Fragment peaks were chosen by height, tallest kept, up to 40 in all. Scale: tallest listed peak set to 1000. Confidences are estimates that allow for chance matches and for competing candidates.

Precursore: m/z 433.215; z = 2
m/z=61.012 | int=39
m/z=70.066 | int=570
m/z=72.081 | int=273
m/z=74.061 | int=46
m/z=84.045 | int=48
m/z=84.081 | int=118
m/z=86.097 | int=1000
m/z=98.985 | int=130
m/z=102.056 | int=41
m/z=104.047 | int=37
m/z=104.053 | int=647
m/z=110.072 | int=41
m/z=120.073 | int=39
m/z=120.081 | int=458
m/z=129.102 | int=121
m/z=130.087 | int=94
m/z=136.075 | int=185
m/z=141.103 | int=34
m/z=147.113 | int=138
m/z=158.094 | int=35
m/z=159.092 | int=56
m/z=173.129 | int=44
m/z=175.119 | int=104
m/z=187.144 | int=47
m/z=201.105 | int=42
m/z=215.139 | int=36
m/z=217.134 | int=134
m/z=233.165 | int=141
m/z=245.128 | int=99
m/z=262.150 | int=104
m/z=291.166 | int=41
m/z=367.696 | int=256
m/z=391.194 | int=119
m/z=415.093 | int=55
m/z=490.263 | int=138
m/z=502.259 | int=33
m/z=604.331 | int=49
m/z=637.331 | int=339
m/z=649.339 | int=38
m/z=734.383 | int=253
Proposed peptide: MPFVESR (prob. 0.99)
Modifications: none; Share of listed intensity explained: 57%; Bond coverage: 6 of 6; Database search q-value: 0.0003; Residues the ladder does not order: none
Peaks accounted for:
m/z 175.12: y_1
m/z 262.15: y_2
m/z 391.19: y_3
m/z 490.26: y_4
m/z 637.33: y_5
m/z 734.38: y_6
m/z 367.70: y_6++
m/z 158.09: y_1-NH3
m/z 245.13: y_2-NH3
m/z 201.11: a_2
m/z 70.07: immonium P
m/z 72.08: immonium V
m/z 84.05: immonium E-H2O
m/z 102.06: immonium E
m/z 104.05: immonium M
m/z 120.08: immonium F

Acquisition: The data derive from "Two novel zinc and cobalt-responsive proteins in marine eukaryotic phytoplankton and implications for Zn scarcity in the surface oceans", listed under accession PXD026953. Sample conditions: organism: Thalassiosira pseudonana; strain: CCMP1335; material: whole cells; treatment: zinc added (no cobalt); time: log phase; medium: EDTA-buffered trace metal seawater medium. Enzyme: trypsin. MS instrument: Q Exactive.